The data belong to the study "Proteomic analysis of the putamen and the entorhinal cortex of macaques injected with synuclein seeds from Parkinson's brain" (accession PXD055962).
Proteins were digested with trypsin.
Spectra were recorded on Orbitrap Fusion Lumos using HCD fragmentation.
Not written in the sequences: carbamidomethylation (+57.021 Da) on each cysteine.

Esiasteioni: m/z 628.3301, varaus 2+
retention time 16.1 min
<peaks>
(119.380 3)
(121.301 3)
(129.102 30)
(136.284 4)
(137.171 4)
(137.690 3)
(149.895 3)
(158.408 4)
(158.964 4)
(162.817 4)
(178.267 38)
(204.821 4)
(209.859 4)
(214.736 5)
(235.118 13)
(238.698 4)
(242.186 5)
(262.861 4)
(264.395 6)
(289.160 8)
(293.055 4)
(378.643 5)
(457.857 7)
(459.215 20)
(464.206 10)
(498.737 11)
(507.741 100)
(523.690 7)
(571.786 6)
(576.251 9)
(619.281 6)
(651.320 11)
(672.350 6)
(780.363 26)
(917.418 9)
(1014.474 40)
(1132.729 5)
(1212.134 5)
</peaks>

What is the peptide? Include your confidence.
LKPHEAQNYR
Probability correct: 99%

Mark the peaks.
235.118  internal PH
242.186  b(2)
459.215  y(7) 2+
498.737  y(8)-H2O 2+
507.741  y(8) 2+
571.786  y(9) 2+
651.320  y(5)
780.363  y(6)
917.418  y(7)
1014.474  y(8)

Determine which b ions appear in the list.
b2.